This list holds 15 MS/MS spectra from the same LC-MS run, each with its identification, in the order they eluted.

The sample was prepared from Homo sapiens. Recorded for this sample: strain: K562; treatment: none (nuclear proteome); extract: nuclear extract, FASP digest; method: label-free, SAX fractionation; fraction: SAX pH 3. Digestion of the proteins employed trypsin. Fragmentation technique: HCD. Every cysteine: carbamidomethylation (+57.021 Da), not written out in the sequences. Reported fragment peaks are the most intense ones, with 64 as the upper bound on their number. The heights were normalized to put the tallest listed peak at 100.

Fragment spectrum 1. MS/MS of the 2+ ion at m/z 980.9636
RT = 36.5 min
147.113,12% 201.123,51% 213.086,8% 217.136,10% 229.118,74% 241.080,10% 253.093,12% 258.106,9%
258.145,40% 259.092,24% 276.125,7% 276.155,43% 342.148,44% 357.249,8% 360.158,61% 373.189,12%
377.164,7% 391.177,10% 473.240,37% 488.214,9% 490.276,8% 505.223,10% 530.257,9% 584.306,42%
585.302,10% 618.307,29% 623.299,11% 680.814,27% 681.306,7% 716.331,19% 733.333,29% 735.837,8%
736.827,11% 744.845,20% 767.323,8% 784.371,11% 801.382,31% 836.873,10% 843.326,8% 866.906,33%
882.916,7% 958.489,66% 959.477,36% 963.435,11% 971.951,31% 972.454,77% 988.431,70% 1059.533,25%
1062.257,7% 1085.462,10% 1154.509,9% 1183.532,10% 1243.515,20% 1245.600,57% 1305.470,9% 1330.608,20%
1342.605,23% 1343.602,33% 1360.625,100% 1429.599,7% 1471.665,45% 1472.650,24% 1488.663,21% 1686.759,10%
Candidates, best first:
1) EVMLQN[+0.9840]GETPKDLNDEK (confidence 0.99)
Error: +1.6 ppm
Assigned peaks: 147.113 (y1), 201.123 (a2), 229.118 (b2), 258.145 (y2-H2O), 276.155 (y2), 342.148 (b3-H2O), 360.158 (b3), 373.189 (internal MLQ), 391.177 (y3), 473.240 (b4), 488.214 (internal MLQN[+0.9840]), 505.223 (y4), 618.307 (y5), 623.299 (y11^2), 680.814 (y12^2), 716.331 (b6), 733.333 (y6), 735.837 (y13-H2O^2), 744.845 (y13^2), 801.382 (y14^2), 866.906 (y15^2), 958.489 (y8), 971.951 (parent-H2O^2), 972.454 (parent-NH3^2), 1059.533 (y9), 1245.600 (y11), 1342.605 (y12-H2O), 1343.602 (b12), 1360.625 (y12), 1471.665 (y13-NH3), 1488.663 (y13)

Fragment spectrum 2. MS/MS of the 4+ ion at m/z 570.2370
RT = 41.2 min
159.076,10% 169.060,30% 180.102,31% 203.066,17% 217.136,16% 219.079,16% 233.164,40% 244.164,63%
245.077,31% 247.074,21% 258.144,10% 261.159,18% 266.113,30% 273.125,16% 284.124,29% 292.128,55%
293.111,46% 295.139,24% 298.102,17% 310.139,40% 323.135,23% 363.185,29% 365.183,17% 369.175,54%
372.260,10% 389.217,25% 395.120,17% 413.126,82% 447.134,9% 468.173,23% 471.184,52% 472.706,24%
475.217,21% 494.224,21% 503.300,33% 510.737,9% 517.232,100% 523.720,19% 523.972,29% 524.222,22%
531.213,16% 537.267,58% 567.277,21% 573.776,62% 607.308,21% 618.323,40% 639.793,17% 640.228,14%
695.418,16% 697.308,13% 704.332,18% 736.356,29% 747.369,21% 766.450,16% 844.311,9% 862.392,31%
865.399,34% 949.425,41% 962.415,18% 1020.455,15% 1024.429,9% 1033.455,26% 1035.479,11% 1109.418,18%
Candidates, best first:
1) EGPGEEHFEDMASDEDMKPK (confidence 0.90)
Error: -0.6 ppm
Assigned peaks: 159.076 (a2), 169.060 (b2-H2O), 244.164 (y2), 266.113 (b3-H2O), 284.124 (b3), 323.135 (b4-H2O), 365.183 (y6-H2O^2), 372.260 (y3), 447.134 (internal SDED), 475.217 (y8^2), 503.300 (y4), 510.737 (y9^2), 523.720 (y18^4), 523.972 (y18^4 iso1), 524.222 (y18^4 iso2), 618.323 (y5), 747.369 (y6), 862.392 (y7), 949.425 (y8), 1020.455 (y9), 1109.418 (b10-H2O)

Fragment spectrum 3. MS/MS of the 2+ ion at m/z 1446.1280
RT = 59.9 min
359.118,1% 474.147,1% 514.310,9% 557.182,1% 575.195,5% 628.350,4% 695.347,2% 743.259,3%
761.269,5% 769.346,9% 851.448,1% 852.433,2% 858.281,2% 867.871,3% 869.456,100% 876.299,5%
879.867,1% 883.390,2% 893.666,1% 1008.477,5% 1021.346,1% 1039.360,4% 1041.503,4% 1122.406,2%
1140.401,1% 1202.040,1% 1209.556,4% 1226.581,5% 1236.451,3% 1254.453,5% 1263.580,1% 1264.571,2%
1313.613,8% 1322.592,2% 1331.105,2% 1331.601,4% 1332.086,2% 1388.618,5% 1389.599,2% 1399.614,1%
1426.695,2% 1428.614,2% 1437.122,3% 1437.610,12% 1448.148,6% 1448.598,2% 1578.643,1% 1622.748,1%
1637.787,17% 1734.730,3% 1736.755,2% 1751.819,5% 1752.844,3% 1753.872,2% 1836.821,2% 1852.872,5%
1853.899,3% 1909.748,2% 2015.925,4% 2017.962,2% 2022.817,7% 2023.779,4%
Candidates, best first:
1) N[+0.9840]DQDTWDYTNPNLSGQGDPGSNPNKR (confidence 0.98)
Error: +0.8 ppm
Assigned peaks: 359.118 (b3), 474.147 (b4), 514.310 (y4), 557.182 (b5-H2O), 575.195 (b5), 628.350 (y5), 743.259 (b6-H2O), 761.269 (b6), 851.448 (y8-H2O), 852.433 (y8-NH3), 858.281 (b7-H2O), 869.456 (y8), 876.299 (b7), 1008.477 (y19^2), 1021.346 (b8-H2O), 1039.360 (b8), 1041.503 (y10), 1122.406 (b9-H2O), 1140.401 (b9), 1209.556 (y22^2), 1226.581 (y12), 1236.451 (b10-H2O), 1254.453 (b10), 1313.613 (y13), 1322.592 (y24-NH3^2), 1331.105 (y24^2), 1331.601 (y24^2 iso1), 1388.618 (y25^2), 1426.695 (y14), 1437.122 (parent-H2O^2), 1437.610 (parent-NH3^2), 1578.643 (b13), 1637.787 (y16), 1751.819 (y17), 1852.872 (y18), 2015.925 (y19), 2022.817 (b18)

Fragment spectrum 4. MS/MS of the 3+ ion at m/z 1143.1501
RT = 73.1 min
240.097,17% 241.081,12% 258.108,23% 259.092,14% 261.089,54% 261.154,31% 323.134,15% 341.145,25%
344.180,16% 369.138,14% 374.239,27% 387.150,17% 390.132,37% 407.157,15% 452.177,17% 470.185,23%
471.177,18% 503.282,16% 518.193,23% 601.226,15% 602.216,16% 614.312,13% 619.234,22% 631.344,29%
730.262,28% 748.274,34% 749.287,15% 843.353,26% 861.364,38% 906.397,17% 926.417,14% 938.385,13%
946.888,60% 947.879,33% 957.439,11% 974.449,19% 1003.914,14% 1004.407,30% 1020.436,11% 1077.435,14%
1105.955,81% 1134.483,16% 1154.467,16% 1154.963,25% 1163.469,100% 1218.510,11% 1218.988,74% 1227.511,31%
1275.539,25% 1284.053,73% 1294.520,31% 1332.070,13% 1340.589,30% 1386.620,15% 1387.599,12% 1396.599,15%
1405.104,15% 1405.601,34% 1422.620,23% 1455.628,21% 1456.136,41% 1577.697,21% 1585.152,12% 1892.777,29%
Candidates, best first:
1) MEEQTEILQN[+0.9840]GFNPEEDKCNNCDQELNK (confidence 0.98)
Error: -0.0 ppm
Assigned peaks: 240.097 (internal EQ-H2O), 241.081 (internal EE-H2O), 258.108 (internal EQ), 259.092 (internal EE), 261.089 (b2), 261.154 (y2), 323.134 (internal NPE-H2O), 341.145 (internal NPE), 344.180 (internal TEI), 369.138 (internal EEQ-H2O), 374.239 (y3), 387.150 (internal EEQ), 390.132 (b3), 470.185 (internal NPEE), 503.282 (y4), 518.193 (b4), 601.226 (b5-H2O), 602.216 (b5-NH3), 614.312 (y5-NH3), 619.234 (b5), 631.344 (y5), 730.262 (b6-H2O), 748.274 (b6), 843.353 (b7-H2O), 861.364 (b7), 906.397 (y7), 938.385 (y15-NH3^2), 946.888 (y15^2), 957.439 (b8-NH3), 974.449 (b8), 1003.914 (y16^2), 1020.436 (y8), 1077.435 (y17^2), 1105.955 (y18^2), 1134.483 (y9), 1154.467 (y19-H2O^2), 1154.963 (y19-NH3^2), 1163.469 (y19^2), 1218.510 (y20-H2O^2), 1218.988 (y20-NH3^2), 1227.511 (y20^2), 1275.539 (y21-NH3^2), 1284.053 (y21^2), 1294.520 (y10), 1332.070 (y22-NH3^2), 1340.589 (y22^2), 1396.599 (y23-NH3^2), 1405.104 (y23^2), 1405.601 (y11-NH3), 1422.620 (y11), 1455.628 (y24^2), 1456.136 (y24^2 iso1), 1892.777 (y15)

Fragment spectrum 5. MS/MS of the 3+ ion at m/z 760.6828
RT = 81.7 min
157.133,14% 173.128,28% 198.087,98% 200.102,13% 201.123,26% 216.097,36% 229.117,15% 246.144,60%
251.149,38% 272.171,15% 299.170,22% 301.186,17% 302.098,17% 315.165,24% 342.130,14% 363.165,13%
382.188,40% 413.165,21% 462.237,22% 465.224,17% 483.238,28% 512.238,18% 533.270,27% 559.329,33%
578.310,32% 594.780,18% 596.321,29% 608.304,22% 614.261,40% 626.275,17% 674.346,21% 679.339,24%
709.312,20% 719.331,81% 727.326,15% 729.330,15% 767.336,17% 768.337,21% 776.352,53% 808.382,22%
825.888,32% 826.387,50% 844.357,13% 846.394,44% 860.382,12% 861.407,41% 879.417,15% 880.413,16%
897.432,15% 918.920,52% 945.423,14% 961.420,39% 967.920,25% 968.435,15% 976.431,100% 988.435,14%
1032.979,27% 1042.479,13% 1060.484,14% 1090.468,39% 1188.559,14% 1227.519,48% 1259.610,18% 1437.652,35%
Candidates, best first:
1) GSALDDAVNPLHEN[+0.9840]GDDSLSPR (confidence 0.99)
Error: -1.6 ppm
Assigned peaks: 173.128 (internal SL-CO), 198.087 (b3-H2O), 201.123 (internal SL), 216.097 (b3), 229.117 (internal LD), 251.149 (internal LH), 272.171 (y2), 302.098 (internal DDA), 614.261 (y11^2), 674.346 (y6), 709.312 (b14-NH3^2), 719.331 (y13^2), 776.352 (y14^2), 825.888 (y15^2), 826.387 (y15^2 iso1), 846.394 (y8), 861.407 (y16^2), 918.920 (y17^2), 961.420 (y9), 967.920 (y18-NH3^2), 976.431 (y18^2), 1032.979 (y19^2), 1090.468 (y10), 1227.519 (y11), 1437.652 (y13)

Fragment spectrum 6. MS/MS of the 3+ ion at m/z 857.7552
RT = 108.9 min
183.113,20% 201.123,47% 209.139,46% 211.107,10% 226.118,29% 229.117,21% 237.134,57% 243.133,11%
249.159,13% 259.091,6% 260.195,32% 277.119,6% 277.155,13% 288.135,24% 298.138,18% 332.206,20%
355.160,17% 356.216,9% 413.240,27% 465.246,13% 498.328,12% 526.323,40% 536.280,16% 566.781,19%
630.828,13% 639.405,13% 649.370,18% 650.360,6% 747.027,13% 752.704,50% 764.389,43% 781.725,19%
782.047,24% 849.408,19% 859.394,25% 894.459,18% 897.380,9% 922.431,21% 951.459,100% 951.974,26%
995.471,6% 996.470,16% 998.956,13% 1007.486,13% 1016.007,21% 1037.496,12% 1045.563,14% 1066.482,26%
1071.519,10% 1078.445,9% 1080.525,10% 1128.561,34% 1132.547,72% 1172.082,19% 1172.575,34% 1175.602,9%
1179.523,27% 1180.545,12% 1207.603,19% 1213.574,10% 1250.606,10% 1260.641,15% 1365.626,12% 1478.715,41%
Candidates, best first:
1) EVSPQENGLEEVKPLGEMETDLK (confidence 0.90)
Error: +0.6 ppm
Assigned peaks: 201.123 (a2), 211.107 (b2-H2O), 229.117 (b2), 260.195 (y2), 298.138 (b3-H2O), 355.160 (internal PQE), 566.781 (y10^2), 630.828 (y11^2), 752.704 (y20^3), 894.459 (y16^2), 922.431 (y8), 1007.486 (y18-NH3^2), 1016.007 (y18^2), 1066.482 (b10-NH3), 1071.519 (y19-NH3^2), 1128.561 (y20^2), 1132.547 (y10), 1172.082 (y21^2), 1172.575 (y21^2 iso1), 1260.641 (y11)

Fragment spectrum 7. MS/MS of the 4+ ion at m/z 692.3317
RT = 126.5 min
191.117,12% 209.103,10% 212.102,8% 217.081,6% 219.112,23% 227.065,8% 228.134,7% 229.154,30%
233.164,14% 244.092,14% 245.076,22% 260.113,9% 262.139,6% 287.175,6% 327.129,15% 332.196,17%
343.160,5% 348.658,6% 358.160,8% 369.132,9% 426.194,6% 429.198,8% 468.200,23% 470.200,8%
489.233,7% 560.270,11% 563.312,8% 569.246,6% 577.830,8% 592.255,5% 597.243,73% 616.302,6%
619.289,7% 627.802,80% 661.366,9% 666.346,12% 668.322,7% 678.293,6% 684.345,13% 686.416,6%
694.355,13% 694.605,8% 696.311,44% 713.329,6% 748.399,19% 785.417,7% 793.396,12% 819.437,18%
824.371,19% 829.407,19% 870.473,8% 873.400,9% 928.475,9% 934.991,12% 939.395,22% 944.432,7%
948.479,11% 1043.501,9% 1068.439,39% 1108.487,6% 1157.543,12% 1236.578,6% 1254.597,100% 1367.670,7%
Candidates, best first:
1) HACVEVQDEIAFIPNDVYFEKDK (confidence 0.99)
Error: -1.1 ppm
Assigned peaks: 191.117 (internal AF-CO), 209.103 (b2), 212.102 (internal PN), 217.081 (internal DE-CO), 219.112 (internal AF), 227.065 (internal DE-H2O), 228.134 (internal VQ), 244.092 (internal QD), 245.076 (internal DE), 262.139 (y2), 327.129 (internal PND), 332.196 (internal IAF), 343.160 (internal VQD), 348.658 (b6^2), 358.160 (internal DEI), 369.132 (b3), 426.194 (internal PNDV), 429.198 (internal DEIA), 468.200 (b4), 470.200 (b8^2), 569.246 (a5), 597.243 (b5), 619.289 (y10-NH3^2), 627.802 (y10^2), 666.346 (y5), 684.345 (y11^2), 696.311 (b6), 793.396 (y13^2), 824.371 (b7), 829.407 (y6), 928.475 (y7), 939.395 (b8), 1043.501 (y8), 1068.439 (b9), 1157.543 (y9), 1236.578 (y10-H2O), 1254.597 (y10), 1367.670 (y11)

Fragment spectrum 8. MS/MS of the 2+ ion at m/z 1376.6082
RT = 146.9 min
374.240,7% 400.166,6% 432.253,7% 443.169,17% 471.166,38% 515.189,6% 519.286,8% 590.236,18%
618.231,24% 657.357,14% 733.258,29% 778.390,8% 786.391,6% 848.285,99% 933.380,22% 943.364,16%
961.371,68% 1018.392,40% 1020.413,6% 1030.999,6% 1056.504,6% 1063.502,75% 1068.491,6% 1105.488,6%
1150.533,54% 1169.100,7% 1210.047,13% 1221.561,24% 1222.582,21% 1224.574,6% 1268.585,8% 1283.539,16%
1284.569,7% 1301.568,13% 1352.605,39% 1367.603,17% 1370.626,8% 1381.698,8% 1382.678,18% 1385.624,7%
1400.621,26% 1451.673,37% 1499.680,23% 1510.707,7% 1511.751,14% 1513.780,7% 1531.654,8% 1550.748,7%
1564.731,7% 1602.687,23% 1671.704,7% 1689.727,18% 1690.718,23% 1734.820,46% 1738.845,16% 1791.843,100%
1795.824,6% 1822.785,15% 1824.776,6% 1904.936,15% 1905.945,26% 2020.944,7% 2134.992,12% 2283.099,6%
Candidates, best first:
1) SMDHFDDIGPSVVMASPGMMQSGLSR (confidence 0.99)
Error: -3.9 ppm
Assigned peaks: 432.253 (y4), 443.169 (a4), 471.166 (b4), 515.189 (internal DHFD), 519.286 (y5), 590.236 (a5), 618.231 (b5), 733.258 (b6), 778.390 (y7), 848.285 (b7), 933.380 (a8), 943.364 (b8-H2O), 961.371 (b8), 1018.392 (b9), 1063.502 (y10), 1150.533 (y11), 1210.047 (y23^2), 1221.561 (y12), 1283.539 (b12-H2O), 1301.568 (b12), 1352.605 (y13), 1367.603 (parent-H2O^2), 1400.621 (b13), 1451.673 (y14), 1531.654 (b14), 1550.748 (y15), 1602.687 (b15), 1671.704 (b16-H2O), 1689.727 (b16), 1690.718 (b16 iso1), 1734.820 (y17), 1791.843 (y18), 1904.936 (y19), 1905.945 (y19 iso1), 2134.992 (y21)

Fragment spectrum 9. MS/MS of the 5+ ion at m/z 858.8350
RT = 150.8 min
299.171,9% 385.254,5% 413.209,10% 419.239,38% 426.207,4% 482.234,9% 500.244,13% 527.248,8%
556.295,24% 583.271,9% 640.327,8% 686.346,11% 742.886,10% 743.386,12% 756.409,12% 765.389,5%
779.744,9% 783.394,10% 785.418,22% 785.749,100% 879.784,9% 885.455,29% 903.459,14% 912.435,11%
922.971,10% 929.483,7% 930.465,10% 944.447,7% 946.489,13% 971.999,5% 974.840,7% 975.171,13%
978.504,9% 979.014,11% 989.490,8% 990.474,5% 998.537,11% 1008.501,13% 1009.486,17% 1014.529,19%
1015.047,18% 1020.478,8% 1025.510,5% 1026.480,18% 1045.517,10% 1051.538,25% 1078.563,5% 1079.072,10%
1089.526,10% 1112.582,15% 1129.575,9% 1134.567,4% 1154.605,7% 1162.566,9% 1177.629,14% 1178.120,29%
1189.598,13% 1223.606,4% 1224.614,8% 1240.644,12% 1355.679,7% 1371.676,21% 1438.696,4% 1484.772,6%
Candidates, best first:
1) VAQNSPSVENIQTSQAEQAKPLQEDILMQNIETVHPFR (confidence 0.90)
Error: -0.0 ppm
Assigned peaks: 299.171 (b3), 413.209 (b4), 419.239 (y3), 482.234 (b5-H2O), 500.244 (b5), 527.248 (internal PSVEN), 556.295 (y4), 583.271 (internal PLQED), 640.327 (internal PSVENI), 686.346 (y11^2), 742.886 (y12^2), 743.386 (y12^2 iso1), 756.409 (y6), 765.389 (b8-H2O), 783.394 (b8), 885.455 (y7), 912.435 (b9), 974.840 (y25^3), 975.171 (y25^3 iso1), 998.537 (y8), 1008.501 (y26^3), 1026.480 (b10), 1112.582 (y9), 1154.605 (y19^2), 1223.606 (y10-NH3), 1240.644 (y10), 1371.676 (y11), 1484.772 (y12)

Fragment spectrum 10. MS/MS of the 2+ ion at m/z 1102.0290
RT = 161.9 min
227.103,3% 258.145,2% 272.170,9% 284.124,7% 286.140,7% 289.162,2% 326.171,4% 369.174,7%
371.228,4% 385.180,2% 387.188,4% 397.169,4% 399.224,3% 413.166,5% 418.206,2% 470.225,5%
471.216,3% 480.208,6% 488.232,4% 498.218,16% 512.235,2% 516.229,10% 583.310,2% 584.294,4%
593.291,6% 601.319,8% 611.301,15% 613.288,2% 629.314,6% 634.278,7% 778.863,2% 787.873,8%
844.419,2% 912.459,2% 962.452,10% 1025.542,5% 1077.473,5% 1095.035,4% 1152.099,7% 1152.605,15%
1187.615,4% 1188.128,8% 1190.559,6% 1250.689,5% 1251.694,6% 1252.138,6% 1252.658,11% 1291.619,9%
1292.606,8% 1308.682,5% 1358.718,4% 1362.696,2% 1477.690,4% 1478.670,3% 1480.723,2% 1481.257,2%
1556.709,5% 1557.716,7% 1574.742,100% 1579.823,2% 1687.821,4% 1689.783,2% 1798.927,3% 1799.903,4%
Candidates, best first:
1) TEN[+0.9840]GLIPWTLDNTISEENR (confidence 0.99)
Error: -0.3 ppm
Assigned peaks: 286.140 (internal N[+0.9840]GL), 289.162 (y2), 399.224 (internal N[+0.9840]GLI), 418.206 (y3), 488.232 (a5), 498.218 (b5-H2O), 516.229 (b5), 601.319 (a6), 611.301 (b6-H2O), 629.314 (b6), 634.278 (y5), 778.863 (y13-H2O^2), 787.873 (y13^2), 844.419 (y14^2), 962.452 (y8), 1077.473 (y9), 1190.559 (y10), 1291.619 (y11), 1477.690 (y12), 1557.716 (y13-NH3), 1574.742 (y13), 1687.821 (y14)

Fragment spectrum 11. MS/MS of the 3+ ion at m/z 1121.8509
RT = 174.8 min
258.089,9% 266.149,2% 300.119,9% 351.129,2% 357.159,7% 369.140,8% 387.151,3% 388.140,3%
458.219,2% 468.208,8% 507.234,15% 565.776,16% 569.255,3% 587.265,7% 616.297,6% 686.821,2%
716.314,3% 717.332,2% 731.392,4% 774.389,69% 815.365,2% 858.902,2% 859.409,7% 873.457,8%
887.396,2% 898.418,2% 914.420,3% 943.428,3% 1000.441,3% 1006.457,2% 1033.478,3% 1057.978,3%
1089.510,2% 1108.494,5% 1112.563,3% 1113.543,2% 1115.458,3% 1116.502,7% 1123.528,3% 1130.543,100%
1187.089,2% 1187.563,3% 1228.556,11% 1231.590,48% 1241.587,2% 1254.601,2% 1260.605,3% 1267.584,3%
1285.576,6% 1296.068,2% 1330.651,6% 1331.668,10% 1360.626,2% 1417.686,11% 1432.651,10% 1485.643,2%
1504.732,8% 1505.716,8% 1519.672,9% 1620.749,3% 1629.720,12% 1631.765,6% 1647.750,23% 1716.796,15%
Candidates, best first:
1) SN[+0.9840]GQGSALDHFLGFSQPDSSVTPCVPAVSMNR (confidence 0.90)
2) SNGQ[+0.9840]GSALDHFLGFSQPDSSVTPCVPAVSMNR (confidence 0.05)
The peaks do not settle the modification site.
Error: +0.4 ppm
Assigned peaks, taking the likeliest candidate: 258.089 (internal PC), 300.119 (internal PDS), 357.159 (internal PCV), 387.151 (internal PDSS), 388.140 (b4), 507.234 (y4), 565.776 (y10^2), 587.265 (internal PDSSVT), 616.297 (y11^2), 716.314 (b8), 774.389 (y7), 815.365 (b16-H2O^2), 858.902 (y16^2), 873.457 (y8), 914.420 (y17-NH3^2), 1033.478 (y9), 1057.978 (b21-H2O^2), 1108.494 (b22-H2O^2), 1115.458 (b11), 1130.543 (y10), 1228.556 (b12), 1231.590 (y11), 1267.584 (b13-H2O), 1285.576 (b13), 1330.651 (y12), 1417.686 (y13), 1432.651 (b14), 1504.732 (y14), 1519.672 (b15), 1629.720 (b16-H2O), 1647.750 (b16), 1716.796 (y16)

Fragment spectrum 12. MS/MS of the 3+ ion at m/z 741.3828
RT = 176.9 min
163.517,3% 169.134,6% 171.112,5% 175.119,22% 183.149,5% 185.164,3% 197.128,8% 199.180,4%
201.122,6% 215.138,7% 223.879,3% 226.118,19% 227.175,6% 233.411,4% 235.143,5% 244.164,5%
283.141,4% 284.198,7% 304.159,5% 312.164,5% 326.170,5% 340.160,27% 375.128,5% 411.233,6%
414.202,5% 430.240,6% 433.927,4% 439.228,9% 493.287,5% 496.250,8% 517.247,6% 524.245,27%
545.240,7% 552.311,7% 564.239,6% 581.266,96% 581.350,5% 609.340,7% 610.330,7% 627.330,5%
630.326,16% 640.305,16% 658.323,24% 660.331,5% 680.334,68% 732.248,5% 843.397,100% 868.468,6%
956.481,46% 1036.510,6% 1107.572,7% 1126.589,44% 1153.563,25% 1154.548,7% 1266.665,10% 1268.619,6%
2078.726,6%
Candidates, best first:
1) MGGEGLLPQNVGLLYVGGYER (confidence 0.99)
Error: +2.9 ppm
Assigned peaks: 171.112 (internal GL), 175.119 (y1), 199.180 (internal LL-CO), 226.118 (internal PQ), 227.175 (internal LL), 284.198 (internal GLL), 304.159 (y2), 340.160 (internal PQN), 375.128 (b4), 439.228 (internal PQNV), 496.250 (internal PQNVG), 524.245 (y4), 545.240 (b6), 564.239 (y5-NH3), 581.266 (y5), 630.326 (a7), 640.305 (b7-H2O), 658.323 (b7), 680.334 (y6), 843.397 (y7), 956.481 (y8), 1126.589 (y10), 1153.563 (b12), 1266.665 (b13)

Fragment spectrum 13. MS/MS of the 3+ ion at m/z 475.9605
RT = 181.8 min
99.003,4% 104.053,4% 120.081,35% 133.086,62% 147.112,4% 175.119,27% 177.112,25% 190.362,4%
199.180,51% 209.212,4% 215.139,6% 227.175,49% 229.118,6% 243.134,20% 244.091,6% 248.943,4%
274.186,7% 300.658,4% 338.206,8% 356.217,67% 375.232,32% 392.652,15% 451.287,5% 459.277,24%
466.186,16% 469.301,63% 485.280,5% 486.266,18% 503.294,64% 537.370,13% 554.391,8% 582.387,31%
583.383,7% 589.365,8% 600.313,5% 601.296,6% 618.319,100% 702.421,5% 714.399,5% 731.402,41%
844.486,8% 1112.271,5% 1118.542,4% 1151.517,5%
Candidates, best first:
1) LLELILLDQTVR (confidence 0.99)
Error: -0.4 ppm
Assigned peaks: 175.119 (y1), 199.180 (a2), 215.139 (internal LE-CO), 227.175 (b2), 229.118 (internal LD), 243.134 (internal LE), 244.091 (internal DQ), 274.186 (y2), 300.658 (y5-H2O^2), 338.206 (b3-H2O), 356.217 (b3), 375.232 (y3), 451.287 (b4-H2O), 469.301 (b4), 485.280 (y4-H2O), 486.266 (y4-NH3), 503.294 (y4), 554.391 (a5), 582.387 (b5), 600.313 (y5-H2O), 601.296 (y5-NH3), 618.319 (y5), 731.402 (y6), 844.486 (y7)

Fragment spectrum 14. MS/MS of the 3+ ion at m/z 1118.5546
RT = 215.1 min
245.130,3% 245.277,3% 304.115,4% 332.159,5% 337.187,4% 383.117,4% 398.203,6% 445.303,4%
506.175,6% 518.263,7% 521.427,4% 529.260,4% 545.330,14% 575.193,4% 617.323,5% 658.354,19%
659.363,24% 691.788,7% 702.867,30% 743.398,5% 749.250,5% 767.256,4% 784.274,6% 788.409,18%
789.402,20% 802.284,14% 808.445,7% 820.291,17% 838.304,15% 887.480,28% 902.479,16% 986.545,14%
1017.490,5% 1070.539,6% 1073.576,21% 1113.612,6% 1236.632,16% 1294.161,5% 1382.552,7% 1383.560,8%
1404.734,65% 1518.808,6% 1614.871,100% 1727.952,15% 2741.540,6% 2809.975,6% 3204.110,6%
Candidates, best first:
1) DSSESSSSAPATQFIMLPLPAYSVVENPTSIK (confidence 0.90)
Error: +1.0 ppm
Assigned peaks: 245.130 (internal IM), 304.115 (internal SSE), 332.159 (internal PAY), 398.203 (internal PATQ), 506.175 (b5), 545.330 (y5), 575.193 (b6-H2O), 617.323 (internal PAYSVV), 658.354 (internal PATQFI), 659.363 (y6), 702.867 (y13^2), 749.250 (b8-H2O), 767.256 (b8), 788.409 (y7), 820.291 (b9-H2O), 838.304 (b9), 887.480 (y8), 986.545 (y9), 1073.576 (y10), 1236.632 (y11), 1382.552 (b14), 1383.560 (b14 iso1), 1404.734 (y13), 1614.871 (y15), 1727.952 (y16)

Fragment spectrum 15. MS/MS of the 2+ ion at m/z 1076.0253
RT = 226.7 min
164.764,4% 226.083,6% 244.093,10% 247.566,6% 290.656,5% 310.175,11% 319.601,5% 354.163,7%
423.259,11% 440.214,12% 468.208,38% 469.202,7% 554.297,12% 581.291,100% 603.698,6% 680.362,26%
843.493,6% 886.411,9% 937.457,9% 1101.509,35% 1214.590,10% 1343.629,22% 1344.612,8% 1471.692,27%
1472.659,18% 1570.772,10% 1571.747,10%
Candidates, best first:
1) [-17.0265]-QLENLVQELSQSNMMLYK (confidence 0.99)
Error: -1.3 ppm
Assigned peaks: 226.083 (internal EN-H2O), 244.093 (internal EN), 310.175 (y2), 354.163 (b3), 423.259 (y3), 440.214 (a4), 468.208 (b4), 554.297 (y4), 581.291 (b5), 680.362 (b6), 886.411 (y7), 937.457 (b8), 1101.509 (y9), 1214.590 (y10), 1343.629 (y11), 1471.692 (y12), 1570.772 (y13)